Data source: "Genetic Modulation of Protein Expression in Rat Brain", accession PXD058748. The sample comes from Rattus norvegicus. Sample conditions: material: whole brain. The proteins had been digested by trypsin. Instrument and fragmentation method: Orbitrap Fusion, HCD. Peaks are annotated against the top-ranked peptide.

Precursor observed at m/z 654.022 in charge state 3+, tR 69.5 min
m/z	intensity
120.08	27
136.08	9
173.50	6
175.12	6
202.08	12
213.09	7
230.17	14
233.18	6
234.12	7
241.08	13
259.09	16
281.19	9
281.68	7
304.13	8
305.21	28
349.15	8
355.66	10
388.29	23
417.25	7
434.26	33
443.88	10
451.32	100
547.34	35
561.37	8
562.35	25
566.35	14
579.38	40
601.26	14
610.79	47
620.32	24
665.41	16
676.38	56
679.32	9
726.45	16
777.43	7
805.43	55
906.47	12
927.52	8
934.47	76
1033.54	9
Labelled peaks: 451.32: y1, 579.38: y2, 726.45: y3, 927.52: y5, 434.26: b1, 547.34: b2, 676.38: b3, 805.43: b4, 934.47: b5, 1033.54: b6, 561.37: y2-H2O, 562.35: y2-NH3, 281.68: y2-NH3^2, 777.43: a4, 906.47: a5, 202.08: SN internal, 241.08: EE-H2O internal, 259.09: EE internal, 349.15: SNF internal, 120.08: F immonium, 305.21: intact tag
Plausible peptides: {"[+304.2071]-ELEEEVSNFQK[+304.2071]": "very high"}
Modified residues: a TMTpro tag on the N-terminus and a TMTpro tag on K11; Share of listed intensity explained: 71%; Organism: Rattus norvegicus; Observed mass: 1959.044 Da; Order taken from the database: S7-N8